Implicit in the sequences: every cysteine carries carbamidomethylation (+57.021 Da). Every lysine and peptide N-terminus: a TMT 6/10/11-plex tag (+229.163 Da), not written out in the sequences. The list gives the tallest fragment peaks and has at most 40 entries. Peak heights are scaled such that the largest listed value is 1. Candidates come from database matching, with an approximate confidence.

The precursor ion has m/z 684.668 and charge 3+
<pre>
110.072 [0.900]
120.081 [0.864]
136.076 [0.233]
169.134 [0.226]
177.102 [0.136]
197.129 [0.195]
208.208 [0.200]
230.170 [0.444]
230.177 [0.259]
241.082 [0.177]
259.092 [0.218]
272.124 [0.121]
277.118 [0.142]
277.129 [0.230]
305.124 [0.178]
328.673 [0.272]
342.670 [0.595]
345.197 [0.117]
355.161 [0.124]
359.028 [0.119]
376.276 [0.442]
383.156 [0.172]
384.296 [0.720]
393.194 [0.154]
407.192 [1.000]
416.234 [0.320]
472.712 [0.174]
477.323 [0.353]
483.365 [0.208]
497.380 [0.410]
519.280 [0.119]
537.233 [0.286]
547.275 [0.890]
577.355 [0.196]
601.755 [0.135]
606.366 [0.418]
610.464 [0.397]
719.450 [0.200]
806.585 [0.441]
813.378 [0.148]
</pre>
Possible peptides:
- DAMHEMEEMIETK - 99%
Formula: C80[13C]8H144N18[15N]2O29S3 | Share of listed intensity explained: 54% | Backbone bonds with an ion: 12 of 12 | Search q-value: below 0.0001 | Source protein: Nucleolar protein 14 (NOP14, P78316) | Position in protein: 523-535 | Protein's organism: Homo sapiens | Observed mass: 2050.982 Da
Ion assignments: 376.276: y1 | 477.323: y2 | 606.366: y3 | 719.450: y4 | 345.197: b1 | 416.234: b2 | 547.275: b3 | 342.670: b4++ | 813.378: b5 | 407.192: b5++ | 472.712: b6++ | 537.233: b7++ | 601.755: b8++ | 519.280: a3 | 241.082: int(EE-H2O) | 259.092: int(EE) | 110.072: immonium H | 230.170: intact tag

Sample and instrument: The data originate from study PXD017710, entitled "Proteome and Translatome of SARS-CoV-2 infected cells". Species: Homo sapiens. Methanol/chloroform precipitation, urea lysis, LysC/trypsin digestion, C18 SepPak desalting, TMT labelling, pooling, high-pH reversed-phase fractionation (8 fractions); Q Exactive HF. Sample details: run type: fraction series; material: cells; fraction: 2. Proteins were subjected to digestion with trypsin. The peptide ions were fragmented by HCD; the mass spectrometer was Q Exactive HF.